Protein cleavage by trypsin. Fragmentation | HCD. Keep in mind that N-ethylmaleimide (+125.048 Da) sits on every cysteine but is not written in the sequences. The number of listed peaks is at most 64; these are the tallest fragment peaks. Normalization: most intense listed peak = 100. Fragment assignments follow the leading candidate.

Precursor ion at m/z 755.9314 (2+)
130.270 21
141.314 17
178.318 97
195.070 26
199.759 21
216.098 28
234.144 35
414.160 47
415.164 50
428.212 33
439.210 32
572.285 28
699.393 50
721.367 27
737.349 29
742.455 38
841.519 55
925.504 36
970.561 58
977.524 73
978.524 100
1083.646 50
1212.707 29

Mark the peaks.
y2 at 234.14, b4 at 428.21, y13++ at 699.39, y7 at 742.46, y8 at 841.52, b8 at 925.50, y9 at 970.56, y10 at 1083.65

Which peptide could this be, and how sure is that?
LGQEIEVRPGVVSK
Reliability: confident

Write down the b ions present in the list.
b4 and b8.

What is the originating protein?
Eukaryotic translation initiation factor 2 subunit gamma (FGENESH: predicted gene_11.65, A0A061B552, Rhodotorula toruloides), residues 324 to 337; it is shared, with other genes numbering 1.

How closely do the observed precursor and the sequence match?
A theoretical m/z of 755.9330 puts the error at -2.1 ppm.